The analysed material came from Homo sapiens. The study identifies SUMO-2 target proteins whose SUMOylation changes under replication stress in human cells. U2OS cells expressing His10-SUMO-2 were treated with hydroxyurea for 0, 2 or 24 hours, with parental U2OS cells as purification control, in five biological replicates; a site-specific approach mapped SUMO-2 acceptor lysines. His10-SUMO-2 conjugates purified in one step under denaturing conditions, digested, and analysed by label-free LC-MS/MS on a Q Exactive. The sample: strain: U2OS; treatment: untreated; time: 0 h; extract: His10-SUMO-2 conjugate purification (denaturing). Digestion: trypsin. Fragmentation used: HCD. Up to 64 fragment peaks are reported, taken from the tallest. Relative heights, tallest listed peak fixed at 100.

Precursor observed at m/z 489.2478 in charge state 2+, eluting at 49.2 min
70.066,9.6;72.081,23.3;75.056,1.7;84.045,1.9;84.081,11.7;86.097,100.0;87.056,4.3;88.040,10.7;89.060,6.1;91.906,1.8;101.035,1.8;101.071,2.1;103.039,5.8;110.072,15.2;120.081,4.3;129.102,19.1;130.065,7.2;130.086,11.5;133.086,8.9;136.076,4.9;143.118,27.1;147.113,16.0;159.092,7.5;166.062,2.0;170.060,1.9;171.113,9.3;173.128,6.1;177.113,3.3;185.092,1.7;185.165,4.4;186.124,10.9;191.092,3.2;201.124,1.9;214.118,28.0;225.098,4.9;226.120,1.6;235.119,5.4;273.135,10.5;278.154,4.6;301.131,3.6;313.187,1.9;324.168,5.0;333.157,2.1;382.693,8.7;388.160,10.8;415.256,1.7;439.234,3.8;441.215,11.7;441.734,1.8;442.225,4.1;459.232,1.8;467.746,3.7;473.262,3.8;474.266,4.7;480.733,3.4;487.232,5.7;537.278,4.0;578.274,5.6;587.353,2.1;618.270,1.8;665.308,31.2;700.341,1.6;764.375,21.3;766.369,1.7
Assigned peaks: V immonium at 72.081 | K-NH3 immonium at 84.081 | L/I immonium at 86.097 | b1 at 101.035 | H immonium at 110.072 | y1-H2O at 129.102 | y1-NH3 at 130.086 | Y immonium at 136.076 | y1 at 147.113 | a2 at 186.124 | b2 at 214.118 | internal SH at 225.098 | internal HY-CO at 273.135 | y2 at 278.154 | internal HY at 301.131 | b3 at 313.187 | internal VSH at 324.168 | y5 2+ at 333.157 | y6 2+ at 382.693 | internal SHY at 388.160 | y7 2+ at 439.234 | y3 at 441.215 | precursor-NH3 2+ at 480.733 | internal VSHY at 487.232 | b5 at 537.278 | y4 at 578.274 | y5 at 665.308 | b6 at 700.341 | y6 at 764.375
Best hit: (+43.01)-GIVSHYMK
Posterior probability: 99%
PTMs: carbamylation on the N-terminus | Elemental formula: C43H68N12O12S | Intensity explained: 70% | Bonds covered: 7 of 7 | Taxon: Homo sapiens | Precursor neutral mass: 976.481 Da | Residues the ladder does not order: none